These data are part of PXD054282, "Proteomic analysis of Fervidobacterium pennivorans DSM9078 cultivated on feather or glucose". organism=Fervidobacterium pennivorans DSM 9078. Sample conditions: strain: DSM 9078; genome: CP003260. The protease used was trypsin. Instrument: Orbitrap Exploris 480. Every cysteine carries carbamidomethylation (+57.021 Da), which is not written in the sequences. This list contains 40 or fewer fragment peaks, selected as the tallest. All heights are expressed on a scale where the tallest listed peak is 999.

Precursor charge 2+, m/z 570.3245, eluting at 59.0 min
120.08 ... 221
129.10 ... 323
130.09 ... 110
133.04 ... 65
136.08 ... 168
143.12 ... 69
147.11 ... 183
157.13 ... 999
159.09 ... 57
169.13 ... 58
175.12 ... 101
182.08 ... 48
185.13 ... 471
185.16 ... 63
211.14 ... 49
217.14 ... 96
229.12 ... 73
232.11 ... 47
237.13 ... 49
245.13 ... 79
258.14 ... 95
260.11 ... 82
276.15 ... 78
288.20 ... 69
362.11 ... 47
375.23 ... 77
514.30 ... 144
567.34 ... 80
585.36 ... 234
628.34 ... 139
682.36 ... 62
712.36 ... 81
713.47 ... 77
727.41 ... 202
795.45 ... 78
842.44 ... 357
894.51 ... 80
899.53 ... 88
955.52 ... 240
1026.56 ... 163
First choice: IAIDVNPEIR
Est. probability: 0.99
Modified residues: none
Calculated monoisotopic mass: 1138.6346 Da
Error: -0.2 ppm
Matched intensity: 51%
Species: Fervidobacterium pennivorans
Neutral mass: 1138.634 Da
Peak annotations: a_2 = 157.13, y_1 = 175.12, b_2 = 185.13, int. ID = 229.12, y_2 = 288.20, y_4 = 514.30, y_5 = 628.34, y_6 = 727.41, y_7 = 842.44, y_8 = 955.52, y_9 = 1026.56